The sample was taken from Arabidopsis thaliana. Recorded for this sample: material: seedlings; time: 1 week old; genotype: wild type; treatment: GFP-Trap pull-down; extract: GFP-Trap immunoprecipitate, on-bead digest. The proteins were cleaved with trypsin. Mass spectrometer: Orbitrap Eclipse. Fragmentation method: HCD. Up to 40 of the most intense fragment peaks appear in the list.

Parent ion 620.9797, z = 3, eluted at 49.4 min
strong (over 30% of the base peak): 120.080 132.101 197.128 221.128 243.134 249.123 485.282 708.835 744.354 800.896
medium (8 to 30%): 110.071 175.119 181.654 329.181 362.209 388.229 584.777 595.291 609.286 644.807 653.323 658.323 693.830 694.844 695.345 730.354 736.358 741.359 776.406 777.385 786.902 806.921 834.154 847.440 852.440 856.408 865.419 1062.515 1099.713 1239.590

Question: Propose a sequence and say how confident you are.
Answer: TFIEDHISHHAQALEL (0.99)

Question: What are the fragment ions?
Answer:
- 744.354: b13++
- 708.835: b12++
- 221.128: a2+
- 243.134: y2-H2O+
- 132.101: y1+
- 800.896: b14++
- 249.123: b2+
- 120.080: F immonium
- 865.419: b15++
- 741.359: y13-H2O++
- 644.807: b11++
- 856.408: b7+
- 609.286: b10++
- 110.071: H immonium
- 1062.515: b9-H2O+
- 362.209: b3+

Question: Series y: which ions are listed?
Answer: y1.

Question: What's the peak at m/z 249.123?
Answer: What appears at m/z 249.123 is b2+, namely the first 2 residues (TF), charge 1+.

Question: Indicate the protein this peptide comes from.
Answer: S-formylglutathione hydrolase (SFGH, Q8LAS8), residues 269 to 284; the same sequence is also encoded elsewhere (other genes: 1).